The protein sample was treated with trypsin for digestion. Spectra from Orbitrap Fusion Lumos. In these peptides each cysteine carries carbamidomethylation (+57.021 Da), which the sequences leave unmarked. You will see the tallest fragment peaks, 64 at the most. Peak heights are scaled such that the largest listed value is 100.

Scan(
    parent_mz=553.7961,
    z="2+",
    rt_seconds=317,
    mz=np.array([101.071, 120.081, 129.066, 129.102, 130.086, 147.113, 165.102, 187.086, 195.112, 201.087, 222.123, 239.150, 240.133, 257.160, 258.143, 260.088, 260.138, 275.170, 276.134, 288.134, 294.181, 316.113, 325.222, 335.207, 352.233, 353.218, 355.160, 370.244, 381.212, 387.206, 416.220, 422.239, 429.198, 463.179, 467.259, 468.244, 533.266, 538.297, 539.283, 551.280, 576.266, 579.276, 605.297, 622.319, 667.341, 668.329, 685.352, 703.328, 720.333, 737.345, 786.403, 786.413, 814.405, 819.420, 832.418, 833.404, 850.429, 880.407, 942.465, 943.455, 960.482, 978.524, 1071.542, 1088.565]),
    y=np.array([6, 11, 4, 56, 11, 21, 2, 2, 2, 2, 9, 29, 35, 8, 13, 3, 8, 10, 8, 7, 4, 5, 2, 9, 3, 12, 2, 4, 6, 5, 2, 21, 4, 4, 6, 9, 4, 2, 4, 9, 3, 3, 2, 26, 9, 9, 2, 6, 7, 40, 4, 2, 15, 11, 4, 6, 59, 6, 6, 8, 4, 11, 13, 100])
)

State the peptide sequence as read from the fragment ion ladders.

In neutral form, the 2+ precursor at m/z 553.7961 has a mass of 1105.578 Da.

y ladder, read from the C-terminal end, beginning with water plus a proton (19.018):
y1 147.113: +128.095 = K
y2 275.170: +128.057 = Q
y3 422.239: +147.069 = F
y4 551.280: +129.041 = E
y5 622.319: +71.039 = A
y6 737.345: +115.026 = D
y7 850.429: +113.084 = L/I
y8 978.524: +128.095 = K
Interval from the last y ion to the full peptide (MH+): 128.06 = Q

b ions, from the N-terminus, starting at a proton (1.007):
b2 257.160: +256.153 = a gap that fits K + Q (order open)
b3 370.244: +113.084 = L/I
b 685.352: +315.108 = a gap that fits E + W (order open)
b 832.418: +147.066 = F
b 960.482: +128.064 = Q
Between the last b ion and the whole peptide (MH+ - H2O): 128.09 = K

So the match is QKLDAEFQK, and its mass works out to 1105.577 Da. The mass differences alone cannot distinguish L from I.

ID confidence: confident, 99%
Ion assignments: 101.071 a1 | 120.081 imm F | 129.102 y1-H2O | 130.086 y1-NH3 | 147.113 y1 | 201.087 int AE | 239.150 b2-H2O | 240.133 b2-NH3 | 257.160 b2 | 258.143 y2-NH3 | 275.170 y2 | 276.134 int FQ | 316.113 int DAE | 352.233 b3-H2O | 353.218 b3-NH3 | 370.244 b3 | 422.239 y3 | 429.198 int LDAE | 463.179 int DAEF | 467.259 b4-H2O | 468.244 b4-NH3 | 533.266 y4-H2O | 538.297 b5-H2O | 539.283 b5-NH3 | 551.280 y4 | 605.297 y5-NH3 | 622.319 y5 | 667.341 b6-H2O | 668.329 b6-NH3 | 685.352 b6 | 737.345 y6 | 814.405 b7-H2O | 832.418 b7 | 833.404 y7-NH3 | 850.429 y7 | 942.465 b8-H2O | 943.455 b8-NH3 | 960.482 b8 | 978.524 y8